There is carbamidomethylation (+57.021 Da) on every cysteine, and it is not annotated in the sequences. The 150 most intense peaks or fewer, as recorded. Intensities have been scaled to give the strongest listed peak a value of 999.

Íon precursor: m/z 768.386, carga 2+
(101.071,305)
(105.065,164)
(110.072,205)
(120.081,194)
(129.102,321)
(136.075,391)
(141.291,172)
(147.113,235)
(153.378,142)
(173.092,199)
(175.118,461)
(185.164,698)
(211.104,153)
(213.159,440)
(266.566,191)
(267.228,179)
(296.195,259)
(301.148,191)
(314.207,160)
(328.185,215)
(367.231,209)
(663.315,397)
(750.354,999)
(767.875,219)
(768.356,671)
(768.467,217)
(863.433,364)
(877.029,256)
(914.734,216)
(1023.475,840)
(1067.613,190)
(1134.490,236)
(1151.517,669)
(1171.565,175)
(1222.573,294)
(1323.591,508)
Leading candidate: IVTAQCLSGTGCLR - very high, 99%
Modified residues: only the fixed ones | Formula: C62H110N20O21S2 | Bonds covered: 8 of 13 | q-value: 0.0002 | Source protein: Aspartate aminotransferase (AXG93_3384s1440, A0A176WEN9) | Protein positions: 187-200 | Taxon: Marchantia polymorpha | Measured neutral mass: 1534.757 Da
Interpreted peaks: 101.07 (imm Q), 173.09 (int TA), 175.12 (y1), 185.16 (a2), 213.16 (b2), 296.20 (b3-H2O), 301.15 (int TAQ), 314.21 (b3), 367.23 (b4-H2O), 663.32 (y6), 750.35 (y7), 863.43 (y8), 1023.48 (y9), 1134.49 (y10-NH3), 1151.52 (y10), 1222.57 (y11), 1323.59 (y12)

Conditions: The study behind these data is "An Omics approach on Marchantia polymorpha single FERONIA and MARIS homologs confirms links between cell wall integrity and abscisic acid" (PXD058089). This one is from Marchantia polymorpha. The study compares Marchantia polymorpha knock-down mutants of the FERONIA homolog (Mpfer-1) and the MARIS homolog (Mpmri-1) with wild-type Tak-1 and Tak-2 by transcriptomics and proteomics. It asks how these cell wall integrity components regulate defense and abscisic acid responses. Experimental condition: run type: fraction series; material: thallus with rhizoids; pooled conditions: Tak-1, Tak-2, Mpfer-1, Mpmri-1; extract: strong cation exchange fractionation; fraction: SCX fraction 8. The protease here was trypsin. Instrument: Q Exactive Plus (fragmentation by HCD).